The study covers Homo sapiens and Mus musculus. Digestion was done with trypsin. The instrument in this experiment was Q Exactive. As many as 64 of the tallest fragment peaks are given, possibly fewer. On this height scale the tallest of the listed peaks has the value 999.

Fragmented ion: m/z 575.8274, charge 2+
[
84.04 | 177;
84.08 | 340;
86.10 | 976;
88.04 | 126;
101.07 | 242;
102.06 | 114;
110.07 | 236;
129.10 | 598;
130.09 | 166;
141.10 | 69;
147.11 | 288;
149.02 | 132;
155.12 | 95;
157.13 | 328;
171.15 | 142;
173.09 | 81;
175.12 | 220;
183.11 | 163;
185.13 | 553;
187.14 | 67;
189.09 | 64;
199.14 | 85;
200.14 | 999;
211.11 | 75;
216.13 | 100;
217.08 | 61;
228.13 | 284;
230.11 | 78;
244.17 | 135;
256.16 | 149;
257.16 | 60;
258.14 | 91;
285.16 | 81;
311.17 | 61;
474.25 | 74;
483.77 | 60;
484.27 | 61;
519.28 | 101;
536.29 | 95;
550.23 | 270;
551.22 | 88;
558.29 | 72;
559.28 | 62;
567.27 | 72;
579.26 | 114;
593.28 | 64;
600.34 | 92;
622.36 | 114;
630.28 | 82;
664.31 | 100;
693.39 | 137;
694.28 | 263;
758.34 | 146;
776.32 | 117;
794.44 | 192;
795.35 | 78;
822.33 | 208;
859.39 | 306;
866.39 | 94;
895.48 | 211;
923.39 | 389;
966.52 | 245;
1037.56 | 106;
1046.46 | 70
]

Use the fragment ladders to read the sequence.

Precursor record: m/z 575.8274 | charge 2+ | neutral mass 1149.640 Da.

Starting from water plus a proton (19.018), the y series reads from the C-terminus:
y1 147.11: +128.09 = K
y2 244.17: +97.06 = P
y(n) 622.36: +378.19 = a stretch that the mass alone does not identify
y(n) 693.39: +71.03 = A
y(n) 794.44: +101.05 = T
y(n) 895.48: +101.04 = T
y(n) 966.52: +71.04 = A
y(n) 1037.56: +71.04 = A
MH+ - last y ion: 113.09 = L/I

b ladder as read from the N-terminus, with a proton (1.007) as the base:
b2 185.13: +184.12 = a gap (could be A + L/I, in either order)
b3 256.16: +71.03 = A

Putting the steps together: LAATTA[378.19]PK. This is not a full sequence. Each L may be isoleucine.

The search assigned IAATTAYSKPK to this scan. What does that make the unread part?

378.19 = YSK (calculated 378.190)
Calculated mass 1149.639 Da; observed 1149.640 Da.

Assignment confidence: 99%
Labelled peaks:
m/z 84.08: imm K-NH3
m/z 86.10: imm L/I
m/z 129.10: y1-H2O
m/z 130.09: y1-NH3
m/z 147.11: y1
m/z 157.13: a2
m/z 185.13: b2
m/z 244.17: y2
m/z 256.16: b3
m/z 483.77: y9 2+
m/z 484.27: y9 2+ isotope
m/z 519.28: y10 2+
m/z 622.36: y5
m/z 693.39: y6
m/z 794.44: y7
m/z 895.48: y8
m/z 966.52: y9
m/z 1037.56: y10
Probably mixed in: VGQAMASTEEK [z=2] - b3 285.16, y5 593.28, y6 664.31, y7 795.35, y8 866.39